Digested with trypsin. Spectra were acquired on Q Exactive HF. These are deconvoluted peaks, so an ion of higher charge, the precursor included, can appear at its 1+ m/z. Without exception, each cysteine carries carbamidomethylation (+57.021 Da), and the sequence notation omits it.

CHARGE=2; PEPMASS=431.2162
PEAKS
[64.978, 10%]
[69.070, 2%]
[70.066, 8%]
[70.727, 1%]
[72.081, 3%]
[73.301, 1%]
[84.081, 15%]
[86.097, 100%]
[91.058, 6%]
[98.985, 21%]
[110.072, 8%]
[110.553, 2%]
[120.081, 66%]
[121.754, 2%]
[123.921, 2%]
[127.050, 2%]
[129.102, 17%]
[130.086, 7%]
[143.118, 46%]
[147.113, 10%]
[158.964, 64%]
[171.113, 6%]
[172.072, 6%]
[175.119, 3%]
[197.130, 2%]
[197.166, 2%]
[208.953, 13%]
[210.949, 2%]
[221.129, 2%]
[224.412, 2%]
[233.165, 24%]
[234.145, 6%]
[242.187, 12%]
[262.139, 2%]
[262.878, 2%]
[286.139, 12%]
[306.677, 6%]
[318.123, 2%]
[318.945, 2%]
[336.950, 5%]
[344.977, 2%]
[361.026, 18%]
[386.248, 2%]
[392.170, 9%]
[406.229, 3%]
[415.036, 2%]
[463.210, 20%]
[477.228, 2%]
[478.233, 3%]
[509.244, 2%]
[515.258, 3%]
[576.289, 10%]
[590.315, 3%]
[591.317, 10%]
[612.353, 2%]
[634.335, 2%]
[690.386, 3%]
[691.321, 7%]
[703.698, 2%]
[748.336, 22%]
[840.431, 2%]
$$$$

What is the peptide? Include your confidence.
1. IGDLAGCR (prob. 99%)

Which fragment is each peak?
86.097: imm. L/I, 143.118: a2, 748.336: y7, 463.210: y4, 286.139: b3, 576.289: y5, 392.170: y3, 691.321: y6, 171.113: b2, 175.119: y1, 318.123: y2-NH3

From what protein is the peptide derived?
Vacuolar aminopeptidase 1 (BJF96_g6700, A0AA44WFG0), residues 490 to 497.

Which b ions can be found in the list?
b2 and b3.